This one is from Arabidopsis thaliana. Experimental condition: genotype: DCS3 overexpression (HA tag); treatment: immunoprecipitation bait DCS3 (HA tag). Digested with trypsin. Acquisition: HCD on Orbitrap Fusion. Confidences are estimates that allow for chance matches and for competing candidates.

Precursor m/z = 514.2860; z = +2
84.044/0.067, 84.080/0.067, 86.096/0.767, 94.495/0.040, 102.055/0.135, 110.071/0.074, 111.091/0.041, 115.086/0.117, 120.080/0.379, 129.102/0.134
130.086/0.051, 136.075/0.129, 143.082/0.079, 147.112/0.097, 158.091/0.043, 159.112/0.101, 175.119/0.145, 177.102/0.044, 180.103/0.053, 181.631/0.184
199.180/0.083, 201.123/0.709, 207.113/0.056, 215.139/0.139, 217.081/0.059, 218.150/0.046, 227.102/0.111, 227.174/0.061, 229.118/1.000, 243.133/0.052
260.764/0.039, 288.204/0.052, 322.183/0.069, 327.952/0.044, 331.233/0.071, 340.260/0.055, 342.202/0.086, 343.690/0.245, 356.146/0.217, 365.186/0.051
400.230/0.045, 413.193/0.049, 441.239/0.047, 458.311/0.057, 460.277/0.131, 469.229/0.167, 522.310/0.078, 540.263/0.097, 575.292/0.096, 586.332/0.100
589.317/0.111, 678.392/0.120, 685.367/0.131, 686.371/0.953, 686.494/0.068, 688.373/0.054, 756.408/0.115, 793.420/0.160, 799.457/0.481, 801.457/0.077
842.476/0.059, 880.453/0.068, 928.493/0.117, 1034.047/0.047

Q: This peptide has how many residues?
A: Length: 9 residues.

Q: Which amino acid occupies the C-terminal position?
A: K = lysine.

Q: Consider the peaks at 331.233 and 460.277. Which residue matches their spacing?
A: The gap is 129.044, which matches glutamate (E), residue mass 129.043.

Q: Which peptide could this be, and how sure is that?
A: VELPEELAK [confident, 99%]

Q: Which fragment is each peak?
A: y1 = 147.112, y2 = 218.150, y3 = 331.233, y4 = 460.277, y5 = 589.317, y6 = 686.371, y6++ = 343.690, y7 = 799.457, y7++ = 400.230, y8 = 928.493, b2 = 229.118, b3 = 342.202, y1-H2O = 129.102, y1-NH3 = 130.086, a2 = 201.123, internal EL-CO = 215.139, internal PE = 227.102, internal EL = 243.133, internal PEE = 356.146, internal ELPE = 469.229, internal PEELA = 540.263, immonium E-H2O = 84.044, immonium K-NH3 = 84.080, immonium L/I = 86.096, immonium E = 102.055

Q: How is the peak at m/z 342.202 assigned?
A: The peak at m/z 342.202 is the ion b3, which here means the first 3 residues (VEL), charge 1+.

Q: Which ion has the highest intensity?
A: Peak at m/z 229.118, assigned b2: the first 2 residues (VE), charge 1+.